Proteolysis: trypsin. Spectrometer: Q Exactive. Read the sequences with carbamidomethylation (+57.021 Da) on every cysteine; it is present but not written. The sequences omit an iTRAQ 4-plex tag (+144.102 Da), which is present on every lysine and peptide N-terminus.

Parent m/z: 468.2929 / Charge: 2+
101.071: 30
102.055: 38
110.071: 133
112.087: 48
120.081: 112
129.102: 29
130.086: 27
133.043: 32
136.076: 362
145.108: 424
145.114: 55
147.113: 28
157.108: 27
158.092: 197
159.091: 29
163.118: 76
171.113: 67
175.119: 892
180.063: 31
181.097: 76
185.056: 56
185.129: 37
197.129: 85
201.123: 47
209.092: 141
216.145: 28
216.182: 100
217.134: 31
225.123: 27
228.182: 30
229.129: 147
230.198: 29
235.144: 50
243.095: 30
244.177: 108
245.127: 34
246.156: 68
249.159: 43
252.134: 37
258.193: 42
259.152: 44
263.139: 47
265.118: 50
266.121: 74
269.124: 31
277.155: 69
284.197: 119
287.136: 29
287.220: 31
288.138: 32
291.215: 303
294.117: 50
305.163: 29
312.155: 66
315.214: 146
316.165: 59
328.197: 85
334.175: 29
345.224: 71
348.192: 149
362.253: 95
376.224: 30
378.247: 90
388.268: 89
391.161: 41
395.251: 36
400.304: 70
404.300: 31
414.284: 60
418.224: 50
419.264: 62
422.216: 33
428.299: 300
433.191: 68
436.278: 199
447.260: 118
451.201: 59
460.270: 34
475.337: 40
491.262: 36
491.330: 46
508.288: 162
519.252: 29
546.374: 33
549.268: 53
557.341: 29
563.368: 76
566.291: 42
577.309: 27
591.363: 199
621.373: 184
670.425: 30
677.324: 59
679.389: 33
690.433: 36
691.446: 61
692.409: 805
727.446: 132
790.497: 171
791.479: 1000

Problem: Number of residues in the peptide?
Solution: 7 residues in total.

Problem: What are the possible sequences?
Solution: VALYVAR
Probability: 99%

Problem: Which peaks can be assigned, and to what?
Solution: 112.087 R-NH3 immonium; 136.076 Y immonium; 145.108 whole tag; 157.108 y1-H2O+; 158.092 y1-NH3+; 175.119 y1+; 216.182 a1+; 229.129 y2-NH3+; 244.177 b1+; 246.156 y2+; 287.220 a2+; 315.214 b2+; 328.197 y3-NH3+; 334.175 int. YVA; 345.224 y3+; 348.192 int. ALY; 376.224 int. LYV; 400.304 a3+; 428.299 b3+; 447.260 int. ALYV; 491.262 y4-NH3+; 508.288 y4+; 563.368 a4+; 591.363 b4+; 621.373 y5+; 690.433 b5+; 692.409 y6+

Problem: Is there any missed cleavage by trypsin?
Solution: No, none.

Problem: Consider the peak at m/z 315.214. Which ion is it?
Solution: m/z 315.214 is b2+: the first 2 residues (VA), charge 1+.

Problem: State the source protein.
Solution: Acetoacetyl-CoA synthetase (Aacs, Q9D2R0), residues 114 to 120.

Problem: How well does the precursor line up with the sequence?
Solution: The calculated m/z is 468.2934, so the error is -1.0 ppm.